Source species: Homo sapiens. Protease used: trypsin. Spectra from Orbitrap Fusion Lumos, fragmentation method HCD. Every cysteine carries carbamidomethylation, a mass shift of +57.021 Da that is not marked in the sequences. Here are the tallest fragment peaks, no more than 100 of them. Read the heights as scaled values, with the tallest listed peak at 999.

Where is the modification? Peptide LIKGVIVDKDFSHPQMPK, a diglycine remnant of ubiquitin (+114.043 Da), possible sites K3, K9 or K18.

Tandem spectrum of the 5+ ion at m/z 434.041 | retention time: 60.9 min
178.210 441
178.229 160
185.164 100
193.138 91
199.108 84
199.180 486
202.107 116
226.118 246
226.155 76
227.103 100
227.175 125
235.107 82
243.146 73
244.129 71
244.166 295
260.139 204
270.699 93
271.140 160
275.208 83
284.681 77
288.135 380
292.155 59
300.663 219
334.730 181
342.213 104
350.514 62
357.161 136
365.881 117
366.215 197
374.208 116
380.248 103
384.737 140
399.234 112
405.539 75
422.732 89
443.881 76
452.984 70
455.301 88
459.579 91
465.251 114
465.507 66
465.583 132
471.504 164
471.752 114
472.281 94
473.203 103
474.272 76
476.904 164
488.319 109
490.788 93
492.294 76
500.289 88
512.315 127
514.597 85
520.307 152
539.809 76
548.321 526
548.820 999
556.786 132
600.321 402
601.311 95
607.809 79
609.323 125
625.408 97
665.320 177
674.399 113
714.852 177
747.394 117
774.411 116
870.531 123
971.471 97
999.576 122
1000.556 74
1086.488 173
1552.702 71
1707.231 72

Putting the modification on K3 matches y12^3 at 476.904, y11^2 at 665.320 and y12^2 at 714.852; putting it on K9 does not. Putting the modification on K3 matches y2 at 244.166, y5^2 at 300.663 and y5 at 600.321; putting it on K18 does not. With the modification at K3, the peptide reads LIK(+114.04)GVIVDKDFSHPQMPK.

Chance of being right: 0.99
Peak labels: 199.180 -> a2, 226.155 -> b3-H2O^2, 227.175 -> b2, 244.166 -> y2, 300.663 -> y5^2, 357.161 -> int PQM, 399.234 -> int K(+114.04)GV, 405.539 -> y10^3, 443.881 -> y11^3, 476.904 -> y12^3, 514.597 -> y13^3, 600.321 -> y5, 607.809 -> y10^2, 625.408 -> b5, 665.320 -> y11^2, 714.852 -> y12^2, 971.471 -> y8